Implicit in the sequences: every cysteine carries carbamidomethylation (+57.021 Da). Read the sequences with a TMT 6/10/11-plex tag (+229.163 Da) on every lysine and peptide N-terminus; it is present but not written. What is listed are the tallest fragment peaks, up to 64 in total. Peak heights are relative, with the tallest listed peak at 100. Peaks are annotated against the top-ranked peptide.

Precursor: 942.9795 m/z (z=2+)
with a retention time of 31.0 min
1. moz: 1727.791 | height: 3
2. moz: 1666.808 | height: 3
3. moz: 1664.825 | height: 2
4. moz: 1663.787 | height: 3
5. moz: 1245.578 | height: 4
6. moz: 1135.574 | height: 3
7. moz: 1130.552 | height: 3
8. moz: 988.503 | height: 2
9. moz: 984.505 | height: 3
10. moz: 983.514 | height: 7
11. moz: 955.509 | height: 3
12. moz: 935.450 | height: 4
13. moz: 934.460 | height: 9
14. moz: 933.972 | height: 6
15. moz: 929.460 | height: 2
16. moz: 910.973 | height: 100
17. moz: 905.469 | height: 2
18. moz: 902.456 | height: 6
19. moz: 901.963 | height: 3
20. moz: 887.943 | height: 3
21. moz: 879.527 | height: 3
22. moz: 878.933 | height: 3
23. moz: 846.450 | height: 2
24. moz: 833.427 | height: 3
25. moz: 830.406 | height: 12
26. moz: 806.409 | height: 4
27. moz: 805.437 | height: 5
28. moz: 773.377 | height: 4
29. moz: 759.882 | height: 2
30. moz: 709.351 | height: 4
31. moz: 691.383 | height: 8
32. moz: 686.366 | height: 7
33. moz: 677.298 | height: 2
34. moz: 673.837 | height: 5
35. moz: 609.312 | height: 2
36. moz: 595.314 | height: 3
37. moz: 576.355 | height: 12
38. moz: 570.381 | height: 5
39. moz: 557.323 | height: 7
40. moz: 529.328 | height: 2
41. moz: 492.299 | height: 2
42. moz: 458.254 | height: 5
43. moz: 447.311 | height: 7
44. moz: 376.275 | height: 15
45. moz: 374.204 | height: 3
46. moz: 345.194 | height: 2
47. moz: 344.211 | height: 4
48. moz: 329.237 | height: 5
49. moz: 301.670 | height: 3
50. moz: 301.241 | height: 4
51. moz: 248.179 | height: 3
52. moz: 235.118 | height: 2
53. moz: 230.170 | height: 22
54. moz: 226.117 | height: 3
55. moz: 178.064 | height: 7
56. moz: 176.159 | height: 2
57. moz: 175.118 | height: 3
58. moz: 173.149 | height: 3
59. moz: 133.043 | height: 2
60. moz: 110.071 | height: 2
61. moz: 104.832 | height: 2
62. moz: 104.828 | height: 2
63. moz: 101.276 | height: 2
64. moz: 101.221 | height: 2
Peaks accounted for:
mz,ion
376.275,y1 +K
447.311,y2 +A
576.355,y3 +E
691.383,y4 +D
806.409,y5 +D
905.469,y6 +V
344.211,b1 +N
458.254,b2 +N
557.323,b3 +V
686.366,b4 +E
833.427,b5 +F
1135.574,y8-64
529.328,a3
805.437,a5
910.973,parent-64^2+
933.972,parent-18^2+
934.460,parent-17^2+
230.170,whole tag
Assignment: NNVEFM(+15.99)VDDEAK - firm
Modifications: oxidation on M6; Elemental formula: C75[13C]8H131N17[15N]2O28S; Theoretical neutral mass: 1883.9341 Da; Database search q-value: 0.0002; Observed mass: 1883.944 Da; Order not shown by the fragments: none

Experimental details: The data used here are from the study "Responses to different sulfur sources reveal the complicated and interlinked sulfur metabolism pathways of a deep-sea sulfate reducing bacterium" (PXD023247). This sample is of Oceanidesulfovibrio marinus origin. Conditions of this sample: run type: fraction series; strain: CS1; material: cells. Digested with trypsin. The measurements used Q Exactive Plus as the mass spectrometer and HCD for fragmentation.